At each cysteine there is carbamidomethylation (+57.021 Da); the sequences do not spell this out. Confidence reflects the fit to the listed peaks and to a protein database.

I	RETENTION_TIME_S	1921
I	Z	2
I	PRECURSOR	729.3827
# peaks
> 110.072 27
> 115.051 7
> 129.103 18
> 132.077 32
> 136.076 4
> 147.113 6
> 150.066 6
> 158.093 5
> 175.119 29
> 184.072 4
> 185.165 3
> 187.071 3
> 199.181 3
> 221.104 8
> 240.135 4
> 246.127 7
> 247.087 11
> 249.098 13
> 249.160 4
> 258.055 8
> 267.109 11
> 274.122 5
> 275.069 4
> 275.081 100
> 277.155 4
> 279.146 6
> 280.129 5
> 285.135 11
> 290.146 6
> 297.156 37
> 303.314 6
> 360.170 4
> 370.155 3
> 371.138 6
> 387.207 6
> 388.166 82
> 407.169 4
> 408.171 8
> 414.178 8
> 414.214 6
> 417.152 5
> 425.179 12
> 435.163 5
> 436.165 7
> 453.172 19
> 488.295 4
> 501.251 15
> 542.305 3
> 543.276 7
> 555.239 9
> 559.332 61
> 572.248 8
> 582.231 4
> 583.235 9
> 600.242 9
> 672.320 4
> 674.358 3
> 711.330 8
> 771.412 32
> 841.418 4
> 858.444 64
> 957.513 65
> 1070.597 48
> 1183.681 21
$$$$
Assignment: NCIIVSPDAGGAKR (0.99)
Modified residues: only the fixed ones
Share of listed intensity explained: 63%
Backbone bonds with an ion: 9 of 13
Protein: Ribose-phosphate pyrophosphokinase 2 (Prps2, Q9CS42)
Position in protein: 164-177
Observed mass: 1456.751 Da
Residues whose order the peaks leave open: N1-C2, G10-K13
Peaks accounted for: 115.051 internal-GG, 158.093 y1-NH3, 175.119 y1, 187.071 internal-DA, 246.127 internal-CI-CO, 247.087 a2, 258.055 b2-NH3, 274.122 internal-CI, 275.081 b2, 360.170 a3, 370.155 b3-H2O, 371.138 b3-NH3, 387.207 internal-CII, 388.166 b3, 488.295 y5, 501.251 b4, 542.305 y6-NH3, 559.332 y6, 674.358 y7, 771.412 y8, 841.418 y9-NH3, 858.444 y9, 957.513 y10, 1070.597 y11, 1183.681 y12

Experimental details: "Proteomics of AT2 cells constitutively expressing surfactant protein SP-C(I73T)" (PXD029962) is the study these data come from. The analysed material came from Mus musculus. Peptides were produced with trypsin as the protease. Spectra from Q Exactive HF, fragmentation method HCD.